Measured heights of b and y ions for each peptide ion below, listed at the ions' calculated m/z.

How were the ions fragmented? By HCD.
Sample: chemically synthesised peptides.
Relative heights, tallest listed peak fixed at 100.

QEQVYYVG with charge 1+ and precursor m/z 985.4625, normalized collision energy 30
#1 175.1077	2 "y2"
#2 258.1085	43 "b2"
#3 338.1711	2 "y3"
#4 386.1670	100 "b3"
#5 485.2354	44 "b4"
#6 501.2344	2 "y4"
#7 648.2988	23 "b5"
#8 811.3621	10 "b6"
#9 910.4305	2 "b7"

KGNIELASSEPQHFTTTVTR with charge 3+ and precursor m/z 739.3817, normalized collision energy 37
#1 175.1190	27 "y1"
#2 186.1237	10 "b2"
#3 276.1666	7 "y2"
#4 300.1666	20 "b3"
#5 375.2350	5 "y3"
#6 413.2507	6 "b4"
#7 476.2827	13 "y4"
#8 481.7563	32 "y8^2"
#9 542.2933	13 "b5"
#10 577.3304	19 "y5"
#11 594.3120	36 "y10^2"
#12 655.3774	12 "b6"
#13 678.3781	71 "y6"
#14 726.4145	11 "b7"
#15 745.8654	13 "y13^2"
#16 781.3839	11 "y14^2"
#17 813.4465	7 "b8"
#18 825.4465	100 "y7"
#19 837.9259	5 "y15^2"
#20 900.4785	7 "b9"
#21 902.4472	8 "y16^2"
#22 962.5054	48 "y8"
#23 1029.5211	19 "b10"
#24 1090.5640	14 "y9"
#25 1187.6167	44 "y10"
#26 1254.6324	10 "b12"
#27 1316.6593	4 "y11"
#28 1403.6914	7 "y12"
#29 1490.7234	18 "y13"
#30 1561.7605	6 "y14"

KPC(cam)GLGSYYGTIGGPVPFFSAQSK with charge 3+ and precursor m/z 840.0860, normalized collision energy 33
#1 147.1128	4 "y1"
#2 226.1550	9 "b2"
#3 234.1448	7 "y2"
#4 362.2034	6 "y3"
#5 386.1856	2 "b3"
#6 432.2076	1 "b8^2"
#7 433.2405	11 "y4"
#8 443.2071	2 "b4"
#9 456.2347	17 "y8^2"
#10 520.2725	20 "y5"
#11 542.2501	1 "b10^2"
#12 556.2912	5 "b5"
#13 592.7739	2 "b11^2"
#14 613.3126	4 "b6"
#15 649.3159	2 "b12^2"
#16 667.3409	27 "y6"
#17 700.3447	7 "b7"
#18 706.3373	1 "b14^2"
#19 814.4094	12 "y7"
#20 863.4080	26 "b8"
#21 911.4622	100 "y8"
#22 1010.5306	4 "y9"
#23 1026.4713	10 "b9"
#24 1083.4928	9 "b10"
#25 1107.5834	15 "y10"
#26 1164.6047	8 "y11"
#27 1184.5405	16 "b11"
#28 1221.6262	24 "y12"
#29 1297.6245	4 "b12"
#30 1334.7103	2 "y13"
#31 1354.6460	3 "b13"
#32 1411.6675	6 "b14"
#33 1607.7887	1 "b16"

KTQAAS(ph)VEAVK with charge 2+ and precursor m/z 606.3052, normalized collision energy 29
#1 147.1128	100 "y1"
#2 230.1499	12 "b2"
#3 246.1812	29 "y2"
#4 317.2183	36 "y3"
#5 358.2085	9 "b3"
#6 429.2456	15 "b4"
#7 446.2609	18 "y4"
#8 500.2827	12 "b5"
#9 545.3293	26 "y5"
#10 712.3277	15 "y6"
#11 783.3648	17 "y7"
#12 854.4019	27 "y8"
#13 895.3921	17 "b8"
#14 966.4292	48 "b9"
#15 1065.4976	30 "b10"
#16 1083.5082	39 "y10"

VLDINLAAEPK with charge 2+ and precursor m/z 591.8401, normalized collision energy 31
#1 147.1128	11 "y1"
#2 213.1598	45 "b2"
#3 244.1656	46 "y2"
#4 328.1867	54 "b3"
#5 373.2082	8 "y3"
#6 428.2504	3 "y8^2"
#7 441.2708	3 "b4"
#8 444.2453	15 "y4"
#9 515.2824	26 "y5"
#10 542.3058	3 "y10^2"
#11 555.3137	4 "b5"
#12 628.3665	18 "y6"
#13 668.3978	2 "b6"
#14 739.4349	2 "b7"
#15 742.4094	48 "y7"
#16 855.4935	25 "y8"
#17 970.5204	100 "y9"
#18 1083.6045	16 "y10"

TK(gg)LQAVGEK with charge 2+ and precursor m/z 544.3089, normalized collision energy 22
#1 147.1128	9 "y1"
#2 276.1554	3 "y2"
#3 333.1768	27 "y3"
#4 344.1928	46 "b2"
#5 432.2453	11 "y4"
#6 457.2769	18 "b3"
#7 493.7851	12 "y8^2"
#8 503.2824	16 "y5"
#9 585.3355	8 "b4"
#10 631.3409	25 "y6"
#11 656.3726	5 "b5"
#12 744.4250	100 "y7"
#13 755.4410	19 "b6"
#14 941.5051	14 "b8"

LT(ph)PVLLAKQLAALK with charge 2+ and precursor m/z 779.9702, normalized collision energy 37
#1 147.1128	48 "y1"
#2 260.1969	41 "y2"
#3 295.1053	15 "b2"
#4 331.2340	32 "y3"
#5 386.2580	3 "y7^2"
#6 402.2711	31 "y4"
#7 421.7766	4 "y8^2"
#8 491.2265	11 "b4"
#9 515.3552	26 "y5"
#10 534.8606	28 "y10^2"
#11 584.3948	8 "y11^2"
#12 632.9212	69 "y12^2"
#13 643.4138	31 "y6"
#14 771.5087	53 "y7"
#15 842.5458	100 "y8"
#16 955.6299	96 "y9"
#17 1068.7140	86 "y10"
#18 1167.7823	24 "y11"
#19 1264.8351	20 "y12"

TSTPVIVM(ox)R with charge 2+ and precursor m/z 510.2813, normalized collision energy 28
#1 175.1190	4 "y1"
#2 189.0870	9 "b2"
#3 290.1347	2 "b3"
#4 317.1913	2 "y5^2"
#5 322.1544	4 "y2"
#6 365.7177	80 "y6^2"
#7 416.2415	31 "y7^2"
#8 421.2228	16 "y3"
#9 486.2558	2 "b5"
#10 534.3068	36 "y4"
#11 633.3752	17 "y5"
#12 730.4280	100 "y6"
#13 831.4757	11 "y7"

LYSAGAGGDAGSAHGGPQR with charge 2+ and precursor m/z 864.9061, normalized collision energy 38
#1 175.1190	15 "y1"
#2 277.1547	41 "b2"
#3 364.1867	27 "b3"
#4 400.2303	17 "y3"
#5 433.7150	6 "y9^2"
#6 457.2518	23 "y4"
#7 469.2336	16 "y10^2"
#8 492.2453	2 "b5"
#9 514.2732	81 "y5"
#10 526.7470	3 "y11^2"
#11 555.2578	6 "y12^2"
#12 583.7685	17 "y13^2"
#13 619.2870	10 "y14^2"
#14 647.7978	22 "y15^2"
#15 651.3322	52 "y6"
#16 683.3163	13 "y16^2"
#17 722.3693	28 "y7"
#18 726.8323	10 "y17^2"
#19 808.3640	5 "y18^2"
#20 809.4012	24 "y8"
#21 866.4227	59 "y9"
#22 937.4598	100 "y10"
#23 1052.4868	22 "y11"
#24 1109.5083	36 "y12"
#25 1166.5297	97 "y13"
#26 1237.5669	31 "y14"
#27 1294.5883	52 "y15"
#28 1365.6254	16 "y16"
#29 1452.6575	21 "y17"